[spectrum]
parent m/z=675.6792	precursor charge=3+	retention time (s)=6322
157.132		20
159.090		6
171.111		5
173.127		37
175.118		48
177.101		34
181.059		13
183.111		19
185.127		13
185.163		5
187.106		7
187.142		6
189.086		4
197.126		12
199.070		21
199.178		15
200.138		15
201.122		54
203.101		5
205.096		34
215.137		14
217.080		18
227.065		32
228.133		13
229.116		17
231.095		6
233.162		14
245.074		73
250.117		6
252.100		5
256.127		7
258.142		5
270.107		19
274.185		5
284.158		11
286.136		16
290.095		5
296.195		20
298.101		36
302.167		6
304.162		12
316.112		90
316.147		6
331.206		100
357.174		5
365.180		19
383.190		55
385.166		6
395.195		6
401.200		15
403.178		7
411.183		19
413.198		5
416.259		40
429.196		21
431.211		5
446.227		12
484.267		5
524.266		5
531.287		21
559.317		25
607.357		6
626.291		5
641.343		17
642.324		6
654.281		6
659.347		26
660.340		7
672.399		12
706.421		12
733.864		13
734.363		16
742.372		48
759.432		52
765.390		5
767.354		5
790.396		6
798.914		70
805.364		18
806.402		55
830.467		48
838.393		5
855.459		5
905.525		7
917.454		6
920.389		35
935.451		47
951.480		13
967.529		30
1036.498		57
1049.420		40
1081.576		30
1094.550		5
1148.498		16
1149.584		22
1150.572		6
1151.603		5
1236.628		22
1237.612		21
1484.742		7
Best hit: EDAIISDSLNHASIIDGVR [0.99]
Mods: none
Theoretical neutral mass: 2024.0174 Da
Mass error: -0.8 ppm
Matched intensity: 52%
Bonds covered: 15 of 18
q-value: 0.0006
Precursor neutral mass: 2024.016 Da
Residues the ladder does not order: E1-D2, S6-D7, S8-L9
Fragment assignments: [(157.132, "internal AI-CO"), (173.127, "internal IS-CO"), (175.118, "y1"), (183.111, "internal IS-H2O"), (185.127, "internal AI"), (200.138, "internal LN-CO"), (201.122, "internal IS"), (217.080, "a2"), (227.065, "b2-H2O"), (228.133, "internal LN"), (229.116, "internal ID"), (245.074, "b2"), (274.185, "y2"), (286.136, "internal IDG"), (290.095, "internal SDS"), (298.101, "b3-H2O"), (316.112, "b3"), (316.147, "internal ISD"), (331.206, "y3"), (401.200, "a4"), (403.178, "internal ISDS"), (411.183, "b4-H2O"), (429.196, "b4"), (446.227, "y4"), (484.267, "y9++"), (524.266, "b5-H2O"), (559.317, "y5"), (641.343, "y12++"), (672.399, "y6"), (742.372, "y14++"), (759.432, "y7"), (790.396, "b15++"), (798.914, "y15++"), (830.467, "y8"), (855.459, "y16++"), (967.529, "y9"), (1081.576, "y10")]

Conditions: Peptides were produced with trypsin as the protease. For these measurements the instrument was Q Exactive.